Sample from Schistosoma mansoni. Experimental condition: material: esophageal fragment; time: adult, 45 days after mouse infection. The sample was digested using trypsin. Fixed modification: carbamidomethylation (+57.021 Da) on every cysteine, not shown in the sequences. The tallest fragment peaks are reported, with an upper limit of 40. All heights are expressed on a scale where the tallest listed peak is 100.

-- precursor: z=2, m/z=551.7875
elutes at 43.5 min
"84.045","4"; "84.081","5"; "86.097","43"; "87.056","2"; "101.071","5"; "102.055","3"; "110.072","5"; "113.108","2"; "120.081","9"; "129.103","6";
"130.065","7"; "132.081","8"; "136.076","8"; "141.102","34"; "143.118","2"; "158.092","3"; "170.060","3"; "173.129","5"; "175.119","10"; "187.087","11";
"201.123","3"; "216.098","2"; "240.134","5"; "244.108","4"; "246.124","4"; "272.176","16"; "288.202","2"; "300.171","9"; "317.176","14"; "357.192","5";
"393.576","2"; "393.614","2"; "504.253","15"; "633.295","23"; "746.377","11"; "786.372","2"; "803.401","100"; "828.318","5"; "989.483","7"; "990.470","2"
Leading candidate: LWGIESQNR - very high, 99%
Modifications: none
Theoretical neutral mass: 1101.5567 Da
Mass error: +3.4 ppm
Intensity explained: 65%
Cleavages seen: 6 of 8
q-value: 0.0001
From protein: SUMO-activating enzyme subunit 1 (G4VBY2)
Residues: 25-33
Measured neutral mass: 1101.560 Da
Peak annotations: 175.119 -> y1; 504.253 -> y4; 633.295 -> y5; 746.377 -> y6; 803.401 -> y7; 989.483 -> y8; 300.171 -> b2; 357.192 -> b3; 158.092 -> y1-NH3; 786.372 -> y7-NH3; 272.176 -> a2; 216.098 -> int(SQ); 244.108 -> int(WG); 84.045 -> imm E-H2O; 86.097 -> imm L/I; 87.056 -> imm N; 101.071 -> imm Q; 102.055 -> imm E